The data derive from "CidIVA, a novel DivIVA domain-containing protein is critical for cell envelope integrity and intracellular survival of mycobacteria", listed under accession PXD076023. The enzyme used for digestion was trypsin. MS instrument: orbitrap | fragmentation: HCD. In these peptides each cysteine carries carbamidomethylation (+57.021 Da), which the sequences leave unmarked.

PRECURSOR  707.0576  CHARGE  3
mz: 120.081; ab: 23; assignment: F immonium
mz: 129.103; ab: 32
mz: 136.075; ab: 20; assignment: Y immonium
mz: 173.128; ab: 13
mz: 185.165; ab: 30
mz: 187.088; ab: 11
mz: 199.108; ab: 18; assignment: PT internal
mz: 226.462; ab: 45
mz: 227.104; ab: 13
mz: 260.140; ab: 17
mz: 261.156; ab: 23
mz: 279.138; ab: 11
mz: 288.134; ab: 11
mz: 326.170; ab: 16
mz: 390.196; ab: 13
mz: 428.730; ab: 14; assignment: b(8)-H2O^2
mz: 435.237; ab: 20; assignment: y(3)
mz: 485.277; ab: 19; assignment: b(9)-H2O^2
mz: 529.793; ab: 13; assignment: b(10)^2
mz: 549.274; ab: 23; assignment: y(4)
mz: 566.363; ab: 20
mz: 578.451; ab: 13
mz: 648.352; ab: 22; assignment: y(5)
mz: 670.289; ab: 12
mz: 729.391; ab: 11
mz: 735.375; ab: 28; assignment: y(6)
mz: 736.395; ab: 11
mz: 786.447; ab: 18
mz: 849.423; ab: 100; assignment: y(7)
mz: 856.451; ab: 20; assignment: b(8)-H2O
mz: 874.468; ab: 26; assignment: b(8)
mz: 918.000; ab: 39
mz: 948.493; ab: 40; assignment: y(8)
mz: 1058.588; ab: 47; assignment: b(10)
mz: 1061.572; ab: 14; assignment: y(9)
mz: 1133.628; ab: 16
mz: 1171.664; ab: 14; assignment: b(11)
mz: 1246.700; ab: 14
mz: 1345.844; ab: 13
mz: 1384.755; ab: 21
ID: KLTADFPTIALVNSVNPYR (good)
Mods: none
Formula: C97H155N25O28
Theoretical neutral mass: 2118.1473 Da
Error: +1.7 ppm
Cleavages seen: 8 of 18
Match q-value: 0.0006
Measured neutral mass: 2118.151 Da